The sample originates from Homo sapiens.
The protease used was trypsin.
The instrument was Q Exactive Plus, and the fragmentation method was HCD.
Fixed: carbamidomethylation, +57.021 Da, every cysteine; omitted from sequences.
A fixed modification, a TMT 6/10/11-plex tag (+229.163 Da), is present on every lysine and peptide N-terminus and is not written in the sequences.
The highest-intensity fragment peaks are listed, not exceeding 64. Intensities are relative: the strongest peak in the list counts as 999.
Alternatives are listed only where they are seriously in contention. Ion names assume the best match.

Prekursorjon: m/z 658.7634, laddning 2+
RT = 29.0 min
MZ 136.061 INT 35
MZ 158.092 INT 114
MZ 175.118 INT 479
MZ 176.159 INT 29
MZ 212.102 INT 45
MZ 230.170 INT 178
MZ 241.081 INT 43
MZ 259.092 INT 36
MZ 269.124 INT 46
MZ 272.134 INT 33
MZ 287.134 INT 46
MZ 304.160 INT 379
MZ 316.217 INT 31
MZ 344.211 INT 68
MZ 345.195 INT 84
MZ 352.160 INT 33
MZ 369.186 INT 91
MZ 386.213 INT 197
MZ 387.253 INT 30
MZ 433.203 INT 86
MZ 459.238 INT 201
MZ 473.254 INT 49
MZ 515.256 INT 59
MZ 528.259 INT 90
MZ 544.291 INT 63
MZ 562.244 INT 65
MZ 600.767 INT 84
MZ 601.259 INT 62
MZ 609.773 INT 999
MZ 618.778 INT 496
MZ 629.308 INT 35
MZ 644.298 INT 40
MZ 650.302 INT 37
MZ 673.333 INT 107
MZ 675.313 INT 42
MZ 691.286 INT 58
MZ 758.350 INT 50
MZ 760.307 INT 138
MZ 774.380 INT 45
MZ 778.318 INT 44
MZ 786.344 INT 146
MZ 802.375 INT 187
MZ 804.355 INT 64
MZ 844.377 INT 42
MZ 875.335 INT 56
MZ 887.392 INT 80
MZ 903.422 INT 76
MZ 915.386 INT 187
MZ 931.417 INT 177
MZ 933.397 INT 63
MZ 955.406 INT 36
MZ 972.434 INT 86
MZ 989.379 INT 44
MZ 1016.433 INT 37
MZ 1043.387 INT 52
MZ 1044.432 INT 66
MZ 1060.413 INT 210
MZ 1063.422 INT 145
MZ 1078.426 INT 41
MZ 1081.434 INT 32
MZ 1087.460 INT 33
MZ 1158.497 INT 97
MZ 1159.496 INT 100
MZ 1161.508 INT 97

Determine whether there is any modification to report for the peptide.
Yes. Mods: phosphorylation on S3.

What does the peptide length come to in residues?
Number of residues: 8.

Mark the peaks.
y(1)+ 175.118
y(2)+ 304.160
y(3)+ 433.203
y(4)+ 562.244
y(5)+ 691.286
b(1)+ 344.211
b(2)+ 459.238
y(1)-NH3+ 158.092
y(2)-NH3+ 287.134
y(6)-H3PO4+ 760.307
y(7)-H3PO4+ 875.335
b(3)-H3PO4+ 528.259
b(5)-H3PO4+ 786.344
b(6)-H3PO4+ 915.386
b(7)-H3PO4+ 1044.432
a(1)+ 316.217
parent-H3PO4++ 609.773
internal-EE-H2O 241.081
internal-EE 259.092
cleaved tag 230.170

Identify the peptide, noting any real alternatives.
NDS[Phospho]EEEER
Est. probability: 0.99
Could also be: nothing close